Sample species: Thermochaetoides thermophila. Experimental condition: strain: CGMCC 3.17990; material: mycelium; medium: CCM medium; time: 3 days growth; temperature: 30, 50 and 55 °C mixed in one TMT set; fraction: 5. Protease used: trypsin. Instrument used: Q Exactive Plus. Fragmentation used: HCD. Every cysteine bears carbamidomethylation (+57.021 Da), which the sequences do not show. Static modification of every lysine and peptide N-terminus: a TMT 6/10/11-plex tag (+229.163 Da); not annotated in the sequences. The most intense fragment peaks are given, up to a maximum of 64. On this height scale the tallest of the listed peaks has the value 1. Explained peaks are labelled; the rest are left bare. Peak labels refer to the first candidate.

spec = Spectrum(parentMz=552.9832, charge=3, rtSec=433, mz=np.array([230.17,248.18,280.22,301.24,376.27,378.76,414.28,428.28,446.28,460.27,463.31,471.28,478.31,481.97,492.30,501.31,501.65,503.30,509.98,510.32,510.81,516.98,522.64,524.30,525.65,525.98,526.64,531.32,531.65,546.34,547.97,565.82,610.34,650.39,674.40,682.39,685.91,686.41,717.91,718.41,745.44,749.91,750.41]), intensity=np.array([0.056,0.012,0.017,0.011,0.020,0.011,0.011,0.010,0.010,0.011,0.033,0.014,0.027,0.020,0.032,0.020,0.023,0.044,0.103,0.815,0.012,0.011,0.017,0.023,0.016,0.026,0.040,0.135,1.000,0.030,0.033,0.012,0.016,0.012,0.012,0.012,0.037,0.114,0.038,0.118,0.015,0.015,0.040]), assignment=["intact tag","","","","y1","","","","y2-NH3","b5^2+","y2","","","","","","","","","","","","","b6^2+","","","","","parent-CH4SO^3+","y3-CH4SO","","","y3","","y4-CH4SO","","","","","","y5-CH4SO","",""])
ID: KGGM[+15.9949]AQM[+15.9949]SK
Confidence: 90%
Could also be: n/a
Modifications: oxidation on M4 and oxidation on M7
Mass error: -1.8 ppm
Protein: Glucanase (CTHT_0031000, G0S477)
Organism: Chaetomium thermophilum